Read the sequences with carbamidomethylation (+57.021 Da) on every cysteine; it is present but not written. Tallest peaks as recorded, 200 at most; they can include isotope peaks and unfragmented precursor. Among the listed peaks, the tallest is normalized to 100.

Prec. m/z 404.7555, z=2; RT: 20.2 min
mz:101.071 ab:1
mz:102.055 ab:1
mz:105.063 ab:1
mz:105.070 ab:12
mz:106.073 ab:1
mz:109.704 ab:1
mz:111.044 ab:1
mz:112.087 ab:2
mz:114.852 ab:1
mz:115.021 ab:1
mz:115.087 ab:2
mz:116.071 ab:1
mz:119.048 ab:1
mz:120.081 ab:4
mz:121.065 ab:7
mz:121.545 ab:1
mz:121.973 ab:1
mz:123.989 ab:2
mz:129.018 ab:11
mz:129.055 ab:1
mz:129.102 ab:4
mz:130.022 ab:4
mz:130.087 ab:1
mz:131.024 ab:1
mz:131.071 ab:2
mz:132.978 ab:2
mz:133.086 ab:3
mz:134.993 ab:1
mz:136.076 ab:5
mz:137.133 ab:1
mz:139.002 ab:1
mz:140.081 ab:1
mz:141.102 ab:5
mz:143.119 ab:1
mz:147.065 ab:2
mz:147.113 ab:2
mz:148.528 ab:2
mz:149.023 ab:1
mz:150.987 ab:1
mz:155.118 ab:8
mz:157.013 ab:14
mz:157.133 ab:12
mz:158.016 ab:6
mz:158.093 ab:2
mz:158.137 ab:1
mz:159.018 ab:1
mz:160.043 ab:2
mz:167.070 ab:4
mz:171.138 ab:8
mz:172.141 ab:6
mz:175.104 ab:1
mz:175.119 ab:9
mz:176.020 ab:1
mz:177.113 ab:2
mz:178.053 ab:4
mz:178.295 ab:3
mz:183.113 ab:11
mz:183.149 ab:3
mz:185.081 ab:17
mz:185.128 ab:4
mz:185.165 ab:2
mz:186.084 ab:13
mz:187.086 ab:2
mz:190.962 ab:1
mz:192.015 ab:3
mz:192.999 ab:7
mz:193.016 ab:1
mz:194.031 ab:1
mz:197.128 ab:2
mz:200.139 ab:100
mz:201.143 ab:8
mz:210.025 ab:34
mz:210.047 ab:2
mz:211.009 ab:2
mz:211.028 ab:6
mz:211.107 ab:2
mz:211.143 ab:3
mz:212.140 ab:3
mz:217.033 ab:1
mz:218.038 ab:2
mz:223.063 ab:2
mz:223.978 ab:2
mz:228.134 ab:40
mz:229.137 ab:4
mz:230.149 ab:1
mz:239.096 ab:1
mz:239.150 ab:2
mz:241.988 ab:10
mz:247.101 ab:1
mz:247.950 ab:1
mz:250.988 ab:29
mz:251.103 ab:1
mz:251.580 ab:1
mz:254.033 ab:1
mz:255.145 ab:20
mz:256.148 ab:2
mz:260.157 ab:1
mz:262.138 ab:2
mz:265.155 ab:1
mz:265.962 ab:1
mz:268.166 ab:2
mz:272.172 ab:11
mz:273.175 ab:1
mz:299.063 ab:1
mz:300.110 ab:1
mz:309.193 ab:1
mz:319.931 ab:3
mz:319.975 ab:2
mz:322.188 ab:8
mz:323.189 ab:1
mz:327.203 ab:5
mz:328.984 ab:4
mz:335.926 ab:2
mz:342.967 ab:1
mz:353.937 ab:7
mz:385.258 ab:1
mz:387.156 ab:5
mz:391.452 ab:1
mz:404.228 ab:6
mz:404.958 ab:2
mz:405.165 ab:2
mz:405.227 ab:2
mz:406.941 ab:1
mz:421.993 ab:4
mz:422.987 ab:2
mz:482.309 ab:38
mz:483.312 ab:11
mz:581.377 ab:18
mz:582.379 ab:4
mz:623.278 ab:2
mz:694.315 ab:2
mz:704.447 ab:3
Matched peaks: a2 (200.14), b2 (228.13), y4 (482.31), y2-NH3 (255.15), y5 (581.38), y4+i (483.31), y2 (272.17), y1 (175.12), a2+i (201.14), b3 (327.20), y5+i (582.38), b2+i (229.14), int. PL (211.14), int. PL-CO (183.15), Imm-R-NH3 (112.09), y1-NH3 (158.09), b2-NH3 (211.11), int. VP (197.13), y2-NH3+i (256.15), y3 (385.26), b3-H2O (309.19), y2+i (273.18)
Proposed peptides:
1. NIVPLPR, 85%
2. QVVLPPR, 10%
Different peptides fit this precursor.
Elemental formula: C37H65N11O9
Calculated mass: 807.4967 Da
Mass error: -0.3 ppm
Bond coverage: 5 of 6
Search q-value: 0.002
Neutral mass: 807.496 Da
Order not fixed by the main ion series: N1-I2

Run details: The digestion used trypsin. Instrument of acquisition: Orbitrap Fusion Lumos.